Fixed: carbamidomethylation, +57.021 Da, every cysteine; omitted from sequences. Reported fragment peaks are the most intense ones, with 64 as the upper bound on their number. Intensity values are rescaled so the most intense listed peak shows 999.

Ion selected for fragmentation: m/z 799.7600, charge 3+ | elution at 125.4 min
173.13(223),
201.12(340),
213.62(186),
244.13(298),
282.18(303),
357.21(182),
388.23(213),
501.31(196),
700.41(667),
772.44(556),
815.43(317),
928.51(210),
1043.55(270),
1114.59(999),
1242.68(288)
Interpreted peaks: 388.23 [y4], 501.31 [y5 +L], 700.41 [y7 +QA], 815.43 [y8 +D], 928.51 [y9 +L], 1043.55 [y10 +D], 1114.59 [y11 +A], 1242.68 [y12 +K], 201.12 [b2 +LS], 357.21 [b4 +VG], 282.18 [b3-18], 173.13 [a2], 244.13 [internal SVG]
Best candidate: LSVGIENVDDLKADLDQALAAAR
Confidence: 0.90
Competing matches: none found
Modifications: none
Elemental formula: C102H173N29O37
Calculated monoisotopic mass: 2396.2547 Da
Explained intensity: 86%
Backbone bonds with an ion: 10 of 22
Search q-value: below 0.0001
Measured neutral mass: 2396.258 Da
Residues whose order the peaks leave open: L1-S2, V3-G4, I5-L11, Q17-A18, A20-R23

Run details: Derived from Microbacterium sp. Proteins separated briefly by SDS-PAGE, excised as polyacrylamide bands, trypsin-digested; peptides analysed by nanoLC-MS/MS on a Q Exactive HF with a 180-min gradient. Sample details: strain: Viu2A. Proteins were proteolysed with trypsin. Which instrument? Q Exactive HF.